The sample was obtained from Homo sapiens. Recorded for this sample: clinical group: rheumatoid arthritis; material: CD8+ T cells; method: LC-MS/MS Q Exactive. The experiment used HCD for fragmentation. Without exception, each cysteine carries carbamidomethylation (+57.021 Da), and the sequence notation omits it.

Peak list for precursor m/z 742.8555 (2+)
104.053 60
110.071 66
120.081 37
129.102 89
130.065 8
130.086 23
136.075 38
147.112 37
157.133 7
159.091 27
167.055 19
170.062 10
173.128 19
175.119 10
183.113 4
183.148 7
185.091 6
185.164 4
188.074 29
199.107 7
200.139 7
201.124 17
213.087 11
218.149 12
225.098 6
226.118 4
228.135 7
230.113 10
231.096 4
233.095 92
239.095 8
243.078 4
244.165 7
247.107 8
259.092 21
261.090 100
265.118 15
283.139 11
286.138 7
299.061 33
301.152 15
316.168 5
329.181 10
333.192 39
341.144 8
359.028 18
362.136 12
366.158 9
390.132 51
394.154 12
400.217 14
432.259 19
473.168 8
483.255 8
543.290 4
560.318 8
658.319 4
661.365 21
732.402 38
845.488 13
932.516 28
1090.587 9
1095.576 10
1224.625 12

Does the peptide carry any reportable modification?
No, there is none to report.

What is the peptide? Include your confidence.
MEEYSIATQVWK
P(correct): 99%

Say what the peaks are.
Imm-M 104.053
y1-H2O 129.102
y1-NH3 130.086
Imm-Y 136.075
y1 147.112
Imm-W 159.091
int. SI-CO 173.128
int. SI-H2O 183.113
int. QV-CO 200.139
int. SI 201.124
int. QV 228.135
int. TQ 230.113
int. EE-CO 231.096
a2 233.095
b2-H2O 243.078
int. EE 259.092
b2 261.090
int. ATQ-H2O 283.139
int. ATQ 301.152
y2-NH3 316.168
int. TQV 329.181
y2 333.192
a3 362.136
b3 390.132
int. ATQV 400.217
y3 432.259
y4-NH3 543.290
y4 560.318
y5 661.365
y6 732.402
y7 845.488
y8 932.516
y9 1095.576
y10 1224.625

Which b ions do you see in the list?
b2 and b3.

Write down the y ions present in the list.
y1, y2, y3, y4, y5, y6, y7, y8, y9 and y10.

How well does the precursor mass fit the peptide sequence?
By calculation the m/z is 742.8581, which means an error of -3.5 ppm.

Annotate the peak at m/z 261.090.
mz=261.090; ion=b2; description=the first 2 residues (ME), charge 1+